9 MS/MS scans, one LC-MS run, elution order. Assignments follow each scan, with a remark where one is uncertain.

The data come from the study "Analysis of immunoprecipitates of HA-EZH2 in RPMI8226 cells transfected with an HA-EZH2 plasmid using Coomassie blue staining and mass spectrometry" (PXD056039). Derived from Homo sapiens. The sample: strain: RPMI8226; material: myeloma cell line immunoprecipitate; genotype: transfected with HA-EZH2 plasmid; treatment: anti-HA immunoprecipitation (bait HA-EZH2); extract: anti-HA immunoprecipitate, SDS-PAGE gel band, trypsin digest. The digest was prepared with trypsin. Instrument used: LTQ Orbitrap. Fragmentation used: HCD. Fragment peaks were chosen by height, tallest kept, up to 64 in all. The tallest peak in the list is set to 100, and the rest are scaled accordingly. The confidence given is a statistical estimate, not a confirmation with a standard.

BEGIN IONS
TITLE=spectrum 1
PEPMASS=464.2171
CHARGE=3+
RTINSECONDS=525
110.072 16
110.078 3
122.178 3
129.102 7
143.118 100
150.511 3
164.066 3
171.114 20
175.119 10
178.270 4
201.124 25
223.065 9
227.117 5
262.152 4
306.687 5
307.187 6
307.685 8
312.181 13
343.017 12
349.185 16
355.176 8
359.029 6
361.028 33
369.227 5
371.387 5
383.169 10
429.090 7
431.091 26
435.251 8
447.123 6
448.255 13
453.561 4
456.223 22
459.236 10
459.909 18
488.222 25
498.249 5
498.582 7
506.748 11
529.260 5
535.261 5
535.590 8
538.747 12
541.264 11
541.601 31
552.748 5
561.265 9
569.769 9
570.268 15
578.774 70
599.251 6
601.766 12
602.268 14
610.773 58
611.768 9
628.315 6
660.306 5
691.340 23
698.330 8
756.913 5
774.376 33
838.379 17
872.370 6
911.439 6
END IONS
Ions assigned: 175.119 (y1) | 262.152 (y2) | 349.185 (y3) | 448.255 (y4) | 691.340 (y6) | 838.379 (y7) | 488.222 (y8²⁺) | 538.747 (y9²⁺) | 610.773 (y11²⁺) | 660.306 (y12²⁺) | 171.114 (b2) | 774.376 (y7-CH4SO) | 911.439 (y8-CH4SO) | 456.223 (y8-CH4SO²⁺) | 506.748 (y9-CH4SO²⁺) | 578.774 (y11-CH4SO²⁺) | 601.766 (y11-H2O²⁺) | 535.261 (b6-H2O) | 143.118 (a2) | 383.169 (int. GSTH) | 110.072 (H immonium) | 602.268 (y11-H2O²⁺ 13C)
Match: AVGSTHM[Oxidation]NEVSSR (confident)

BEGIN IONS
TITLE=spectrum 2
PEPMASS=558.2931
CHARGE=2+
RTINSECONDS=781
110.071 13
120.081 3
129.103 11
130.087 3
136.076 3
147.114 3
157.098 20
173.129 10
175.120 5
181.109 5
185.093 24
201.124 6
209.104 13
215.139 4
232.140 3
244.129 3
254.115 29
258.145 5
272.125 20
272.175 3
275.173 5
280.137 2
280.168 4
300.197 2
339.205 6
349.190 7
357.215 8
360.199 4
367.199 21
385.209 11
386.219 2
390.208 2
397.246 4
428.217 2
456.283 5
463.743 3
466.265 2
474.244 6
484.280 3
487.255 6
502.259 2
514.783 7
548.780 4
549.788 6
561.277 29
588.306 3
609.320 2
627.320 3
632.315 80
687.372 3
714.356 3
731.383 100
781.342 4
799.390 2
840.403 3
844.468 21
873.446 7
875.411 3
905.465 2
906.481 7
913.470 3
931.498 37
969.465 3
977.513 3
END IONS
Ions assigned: 175.120 (y1) | 232.140 (y2) | 360.199 (y3) | 474.244 (y4) | 561.277 (y5) | 632.315 (y6) | 731.383 (y7) | 844.468 (y8) | 931.498 (y9) | 514.783 (y10²⁺) | 185.093 (b2) | 272.125 (b3) | 385.209 (b4) | 484.280 (b5) | 714.356 (y7-NH3) | 254.115 (b3-H2O) | 367.199 (b4-H2O) | 466.265 (b5-H2O) | 157.098 (a2) | 244.129 (a3) | 357.215 (a4) | 456.283 (a5) | 549.788 (precursor-NH3²⁺) | 173.129 (int. SI-CO) | 201.124 (int. SI) | 258.145 (int. VAS) | 397.246 (int. PSIV)
Match: SPSIVASNQGR (confident)

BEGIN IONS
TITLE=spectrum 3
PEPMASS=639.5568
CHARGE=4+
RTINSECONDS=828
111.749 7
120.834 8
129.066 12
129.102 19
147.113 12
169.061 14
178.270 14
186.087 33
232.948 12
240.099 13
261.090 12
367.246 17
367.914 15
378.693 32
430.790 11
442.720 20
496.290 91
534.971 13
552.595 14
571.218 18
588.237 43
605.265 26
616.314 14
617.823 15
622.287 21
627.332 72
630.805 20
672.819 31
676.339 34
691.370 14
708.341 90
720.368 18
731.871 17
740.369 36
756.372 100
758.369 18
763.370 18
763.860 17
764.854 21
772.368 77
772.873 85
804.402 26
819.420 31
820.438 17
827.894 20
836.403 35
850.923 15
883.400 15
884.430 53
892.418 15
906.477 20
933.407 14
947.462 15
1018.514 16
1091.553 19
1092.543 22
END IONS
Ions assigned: 147.113 (y1) | 672.819 (y10²⁺) | 708.341 (y11²⁺) | 772.368 (y12²⁺) | 836.403 (y13²⁺) | 367.246 (b3) | 496.290 (b4) | 627.332 (b5) | 756.372 (b6) | 378.693 (b6²⁺) | 884.430 (b7) | 442.720 (b7²⁺) | 129.102 (y1-H2O) | 676.339 (y11-CH4SO²⁺) | 740.369 (y12-CH4SO²⁺) | 763.370 (y12-H2O²⁺) | 763.860 (y12-NH3²⁺) | 804.402 (y13-CH4SO²⁺) | 827.894 (y13-NH3²⁺) | 261.090 (int. EM) | 772.873 (y12²⁺ 13C)
Match: RPLEMEQQQAYRPEM[Oxidation]KTEM[Oxidation]K (fairly confident)

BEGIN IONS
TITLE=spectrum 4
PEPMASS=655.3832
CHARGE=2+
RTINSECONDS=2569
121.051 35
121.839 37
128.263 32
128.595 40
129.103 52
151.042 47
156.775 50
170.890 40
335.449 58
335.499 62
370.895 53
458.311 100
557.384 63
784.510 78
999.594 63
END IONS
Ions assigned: 458.311 (y4) | 557.384 (y5) | 784.510 (y7) | 999.594 (y9)
Match: [Gln->pyro-Glu]-QKASQNLVVLAR (fairly confident)

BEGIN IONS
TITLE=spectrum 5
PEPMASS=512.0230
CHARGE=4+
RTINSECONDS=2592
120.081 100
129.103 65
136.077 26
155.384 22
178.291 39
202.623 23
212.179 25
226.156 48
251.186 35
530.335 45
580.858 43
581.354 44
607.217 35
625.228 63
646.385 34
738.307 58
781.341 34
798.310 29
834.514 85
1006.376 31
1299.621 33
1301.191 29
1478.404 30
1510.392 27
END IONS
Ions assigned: 834.514 (y7) | 530.335 (y9²⁺) | 580.858 (y10²⁺) | 625.228 (b5) | 738.307 (b6) | 129.103 (y1-H2O) | 607.217 (b5-H2O) | 226.156 (int. PK) | 120.081 (F immonium) | 581.354 (y10²⁺ 13C)
Match: EHEDNIFTPKPTLFTKK (fairly confident)

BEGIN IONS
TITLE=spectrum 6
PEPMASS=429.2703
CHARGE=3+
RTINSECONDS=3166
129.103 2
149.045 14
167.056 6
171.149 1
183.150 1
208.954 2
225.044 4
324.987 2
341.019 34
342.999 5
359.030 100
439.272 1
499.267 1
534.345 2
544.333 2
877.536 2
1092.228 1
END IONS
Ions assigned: 534.345 (y4) | 877.536 (y7) | 439.272 (y7²⁺) | 544.333 (y9²⁺) | 171.149 (a2)
Match: VVPITNKLFVR (fairly confident)

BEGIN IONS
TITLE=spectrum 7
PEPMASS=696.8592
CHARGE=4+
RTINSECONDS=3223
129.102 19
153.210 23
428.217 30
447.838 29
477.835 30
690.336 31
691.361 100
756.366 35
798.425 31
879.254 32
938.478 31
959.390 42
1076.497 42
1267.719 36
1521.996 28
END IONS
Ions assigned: 756.366 (y6) | 428.217 (y7²⁺) | 691.361 (y12²⁺) | 798.425 (y14²⁺) | 1076.497 (b9) | 129.102 (y1-H2O)
Match: ETQM[Oxidation]KDLDVITIPSKDVVM[Oxidation]VHEPK (tentative)

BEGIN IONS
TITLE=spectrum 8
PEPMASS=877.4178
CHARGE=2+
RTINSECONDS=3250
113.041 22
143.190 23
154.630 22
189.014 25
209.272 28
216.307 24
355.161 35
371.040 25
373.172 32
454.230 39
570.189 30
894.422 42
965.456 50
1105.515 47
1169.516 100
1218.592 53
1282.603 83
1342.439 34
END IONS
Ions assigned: 894.422 (y7) | 965.456 (y8) | 1169.516 (y10) | 1282.603 (y11) | 373.172 (b4) | 1105.515 (y10-CH4SO) | 355.161 (b4-H2O) | 454.230 (b5-H2O)
Match: VGDTVLGM[Oxidation]ATQC[Carbamidomethyl]VQMK (fairly confident)

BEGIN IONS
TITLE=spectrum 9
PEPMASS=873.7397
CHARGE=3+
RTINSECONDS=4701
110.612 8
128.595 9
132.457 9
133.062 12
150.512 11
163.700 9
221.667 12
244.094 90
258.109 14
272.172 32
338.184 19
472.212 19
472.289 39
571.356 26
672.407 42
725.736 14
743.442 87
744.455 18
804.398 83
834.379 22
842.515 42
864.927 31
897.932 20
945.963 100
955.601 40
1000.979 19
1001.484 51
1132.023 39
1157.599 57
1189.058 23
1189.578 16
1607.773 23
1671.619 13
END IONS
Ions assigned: 834.379 (y6) | 1157.599 (y9) | 1607.773 (y13) | 804.398 (y13²⁺) | 945.963 (y15²⁺) | 1132.023 (y18²⁺) | 244.094 (b2) | 472.212 (b4) | 1000.979 (y16-H2O²⁺) | 1001.484 (y16-NH3²⁺) | 258.109 (int. EQ)
Match: DQIDEQPWPESHPIIWQSEER (fairly confident)